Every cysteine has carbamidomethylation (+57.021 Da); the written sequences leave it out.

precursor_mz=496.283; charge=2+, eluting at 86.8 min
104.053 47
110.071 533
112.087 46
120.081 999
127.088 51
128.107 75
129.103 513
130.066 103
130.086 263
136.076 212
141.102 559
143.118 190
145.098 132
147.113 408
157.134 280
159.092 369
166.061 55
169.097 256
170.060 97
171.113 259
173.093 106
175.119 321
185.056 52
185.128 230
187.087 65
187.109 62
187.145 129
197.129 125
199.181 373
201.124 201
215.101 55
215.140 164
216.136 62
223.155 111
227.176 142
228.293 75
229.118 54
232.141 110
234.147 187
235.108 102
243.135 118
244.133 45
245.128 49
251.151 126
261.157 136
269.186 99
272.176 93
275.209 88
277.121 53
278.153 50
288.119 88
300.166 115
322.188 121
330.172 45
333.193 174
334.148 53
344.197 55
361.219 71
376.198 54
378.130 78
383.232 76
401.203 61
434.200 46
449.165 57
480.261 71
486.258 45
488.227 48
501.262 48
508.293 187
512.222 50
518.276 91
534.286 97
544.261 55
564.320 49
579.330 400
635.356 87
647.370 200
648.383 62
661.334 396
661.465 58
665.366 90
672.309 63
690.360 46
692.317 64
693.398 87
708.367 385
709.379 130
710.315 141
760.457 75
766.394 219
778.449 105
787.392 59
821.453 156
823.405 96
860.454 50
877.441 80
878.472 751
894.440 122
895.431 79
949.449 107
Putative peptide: IGLEAFVSR (firm)
Calculated monoisotopic mass: 990.5498 Da | Explained intensity: 26% | Species: Bombyx mori | Measured neutral mass: 990.551 Da | Stretches of unproven order: V7-S8
Marked peaks: 112.09 R-NH3 immonium, 120.08 F immonium, 143.12 a2, 171.11 b2, 175.12 y1, 245.13 y2-NH3, 344.20 y3-NH3, 361.22 y3, 508.29 y4, 579.33 y5, 690.36 y6-H2O, 708.37 y6, 821.45 y7, 860.45 y8-H2O, 878.47 y8

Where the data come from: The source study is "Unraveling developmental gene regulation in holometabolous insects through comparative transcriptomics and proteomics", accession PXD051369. The sample was obtained from Bombyx mori. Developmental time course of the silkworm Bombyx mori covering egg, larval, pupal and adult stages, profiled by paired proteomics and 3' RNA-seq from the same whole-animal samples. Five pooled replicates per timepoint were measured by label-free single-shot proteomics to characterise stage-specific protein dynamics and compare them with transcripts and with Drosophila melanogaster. The proteins had been digested by trypsin. Run on Orbitrap Exploris 480, fragmented with HCD.